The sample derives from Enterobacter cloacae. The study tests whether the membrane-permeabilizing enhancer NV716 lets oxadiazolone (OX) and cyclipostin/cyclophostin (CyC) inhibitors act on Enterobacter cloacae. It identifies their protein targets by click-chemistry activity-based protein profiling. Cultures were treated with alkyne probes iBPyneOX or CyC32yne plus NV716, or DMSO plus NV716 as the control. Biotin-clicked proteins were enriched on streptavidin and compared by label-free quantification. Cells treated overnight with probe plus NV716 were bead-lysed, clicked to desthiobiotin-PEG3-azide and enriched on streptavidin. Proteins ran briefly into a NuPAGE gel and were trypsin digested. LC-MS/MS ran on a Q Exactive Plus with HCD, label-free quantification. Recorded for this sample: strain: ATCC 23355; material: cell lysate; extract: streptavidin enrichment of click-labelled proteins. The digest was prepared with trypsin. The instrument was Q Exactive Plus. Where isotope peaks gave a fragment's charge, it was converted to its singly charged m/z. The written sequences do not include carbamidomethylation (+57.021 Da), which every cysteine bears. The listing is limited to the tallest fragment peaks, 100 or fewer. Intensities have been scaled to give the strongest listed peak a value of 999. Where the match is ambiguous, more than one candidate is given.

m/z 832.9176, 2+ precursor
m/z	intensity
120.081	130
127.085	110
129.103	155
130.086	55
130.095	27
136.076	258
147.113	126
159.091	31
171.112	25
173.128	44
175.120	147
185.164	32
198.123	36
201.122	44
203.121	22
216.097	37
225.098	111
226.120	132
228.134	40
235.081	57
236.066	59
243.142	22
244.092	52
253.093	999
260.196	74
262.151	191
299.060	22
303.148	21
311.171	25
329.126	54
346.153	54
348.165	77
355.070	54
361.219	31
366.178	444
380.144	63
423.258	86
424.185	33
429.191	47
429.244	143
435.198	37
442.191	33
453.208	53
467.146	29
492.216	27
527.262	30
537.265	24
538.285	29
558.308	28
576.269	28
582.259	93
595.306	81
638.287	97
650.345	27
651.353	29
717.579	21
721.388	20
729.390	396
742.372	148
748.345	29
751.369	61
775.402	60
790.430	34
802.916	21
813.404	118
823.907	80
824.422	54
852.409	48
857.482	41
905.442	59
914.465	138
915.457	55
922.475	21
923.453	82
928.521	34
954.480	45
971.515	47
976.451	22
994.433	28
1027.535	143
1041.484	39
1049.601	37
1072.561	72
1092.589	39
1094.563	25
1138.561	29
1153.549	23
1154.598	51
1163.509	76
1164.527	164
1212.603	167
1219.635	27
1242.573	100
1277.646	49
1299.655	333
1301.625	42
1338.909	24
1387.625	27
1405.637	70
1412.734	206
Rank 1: DHLSGQLTAFGDYIK
Assignment confidence: 99%
Modified residues: none; Calculated mass: 1663.8206 Da; Precursor error: +0.0 ppm; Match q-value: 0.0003; Stretches of unproven order: G5-Q6
Annotation:
F immonium	120.081
y1-18	129.103
y1-17	130.086
Y immonium	136.076
y1	147.113
int. LS-28	173.128
int. LS	201.122
a2	225.098
b2-18	235.081
b2	253.093
y2	260.196
b3-18	348.165
b3	366.178
y3	423.258
b4-18	435.198
b4	453.208
b5-18	492.216
y4	538.285
y5	595.306
b6	638.287
y6	742.372
b7	751.369
y14^2	775.402
y7	813.404
precursor-18^2	823.907
a8	824.422
b8	852.409
b9-18	905.442
y8	914.465
b9	923.453
y9	1027.535
y10-17	1138.561
y11	1212.603
b12	1242.573
y12	1299.655
b13-18	1387.625
b13	1405.637
y13	1412.734